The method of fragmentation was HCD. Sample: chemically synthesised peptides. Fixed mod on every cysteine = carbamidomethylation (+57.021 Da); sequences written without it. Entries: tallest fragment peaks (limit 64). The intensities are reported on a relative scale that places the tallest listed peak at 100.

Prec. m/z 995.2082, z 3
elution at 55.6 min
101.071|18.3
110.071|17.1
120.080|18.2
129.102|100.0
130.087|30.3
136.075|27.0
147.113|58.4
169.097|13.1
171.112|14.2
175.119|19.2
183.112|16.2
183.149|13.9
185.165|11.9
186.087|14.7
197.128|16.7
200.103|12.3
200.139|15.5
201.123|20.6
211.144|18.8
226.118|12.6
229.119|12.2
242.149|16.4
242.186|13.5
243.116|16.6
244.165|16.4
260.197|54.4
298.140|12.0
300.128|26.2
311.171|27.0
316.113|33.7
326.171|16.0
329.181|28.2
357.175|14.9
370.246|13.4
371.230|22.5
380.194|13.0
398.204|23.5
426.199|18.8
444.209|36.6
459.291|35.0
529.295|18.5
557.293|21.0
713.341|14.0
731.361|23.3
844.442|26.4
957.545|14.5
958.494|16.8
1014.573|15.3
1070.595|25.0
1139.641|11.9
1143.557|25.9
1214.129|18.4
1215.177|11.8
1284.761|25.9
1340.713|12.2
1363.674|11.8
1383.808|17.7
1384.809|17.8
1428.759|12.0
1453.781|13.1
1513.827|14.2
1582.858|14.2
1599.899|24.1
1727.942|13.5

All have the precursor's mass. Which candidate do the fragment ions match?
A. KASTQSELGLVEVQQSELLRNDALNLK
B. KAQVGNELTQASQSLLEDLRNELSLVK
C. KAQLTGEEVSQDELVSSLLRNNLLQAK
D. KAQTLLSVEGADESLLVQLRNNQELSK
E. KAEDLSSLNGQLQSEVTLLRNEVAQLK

KAEDLSSLNGQLQSEVTLLRNEVAQLK, listed as E. Per candidate, the matched b and y ions number 5 for A, 2 for B, 4 for C, 2 for D and 17 for E.

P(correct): 95%
Peak identities: y1+ at 147.113, y2+ at 260.197, y4+ at 459.291, y8+ at 957.545, y11+ at 1284.761, y12+ at 1383.808, y14+ at 1599.899, y15+ at 1727.942, y19++ at 1070.595, b2+ at 200.139, b3+ at 329.181, b4+ at 444.209, b5+ at 557.293, b7+ at 731.361, b8+ at 844.442, b9+ at 958.494, b11+ at 1143.557, y1-H2O+ at 129.102, y1-NH3+ at 130.087, y2-H2O+ at 242.186, y3-H2O+ at 370.246, y3-NH3+ at 371.230, y14-NH3+ at 1582.858, b2-NH3+ at 183.112, b3-H2O+ at 311.171, b4-H2O+ at 426.199, b7-H2O+ at 713.341, b7-H2O++ at 357.175, a5+ at 529.295, internal-VA at 171.112, internal-GQ at 186.087, internal-AQ at 200.103, internal-LS at 201.123, internal-DL at 229.119, internal-QL at 242.149, internal-NGQ at 300.128, internal-AED at 316.113, Imm-Q at 101.071, y12+ M+1 at 1384.809